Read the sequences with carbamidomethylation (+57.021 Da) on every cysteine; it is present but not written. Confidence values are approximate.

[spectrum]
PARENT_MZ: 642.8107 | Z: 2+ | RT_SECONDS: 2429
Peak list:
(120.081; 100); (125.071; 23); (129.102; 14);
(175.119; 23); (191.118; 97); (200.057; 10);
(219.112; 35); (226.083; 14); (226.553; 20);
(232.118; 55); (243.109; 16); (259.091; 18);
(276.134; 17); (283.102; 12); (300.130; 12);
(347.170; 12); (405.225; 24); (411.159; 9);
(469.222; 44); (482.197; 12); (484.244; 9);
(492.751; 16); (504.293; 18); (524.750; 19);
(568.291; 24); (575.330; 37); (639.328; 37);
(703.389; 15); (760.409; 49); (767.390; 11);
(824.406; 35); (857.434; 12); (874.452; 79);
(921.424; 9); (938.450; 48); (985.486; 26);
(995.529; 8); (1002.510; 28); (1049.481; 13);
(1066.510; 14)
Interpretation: AFQNGQAVFM[+15.9949]R 99%
Mods: oxidation on M10
Elemental formula: C56H85N17O16S
Matched intensity: 74%
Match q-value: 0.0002
From protein: Carbohydrate ABC transporter substrate-binding protein, CUT1 family (Ferpe_0504, H9UAU9)
Species: Fervidobacterium pennivorans
Labelled peaks: 120.08 (Imm-F); 191.12 (a2); 874.45 (y8-CH4SO); 760.41 (y7-CH4SO); 938.45 (y8); 469.22 (y3); 575.33 (y5-CH4SO); 639.33 (y5); 219.11 (b2); 824.41 (y7); 1002.51 (y9-CH4SO); 568.29 (y4); 405.23 (y3-CH4SO); 175.12 (y1); 504.29 (y4-CH4SO); 276.13 (int FQ); 243.11 (int QN); 703.39 (y6-CH4SO); 1066.51 (y9); 1049.48 (y9-NH3); 300.13 (int QNG); 347.17 (b3); 767.39 (y6); 921.42 (y8-NH3)

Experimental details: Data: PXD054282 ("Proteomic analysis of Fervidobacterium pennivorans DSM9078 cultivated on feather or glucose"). Organism(s): Fervidobacterium pennivorans DSM 9078. Sample details: strain: DSM 9078; genome: CP003260. The peptides result from digestion with trypsin. Instrument of acquisition: Orbitrap Exploris 480.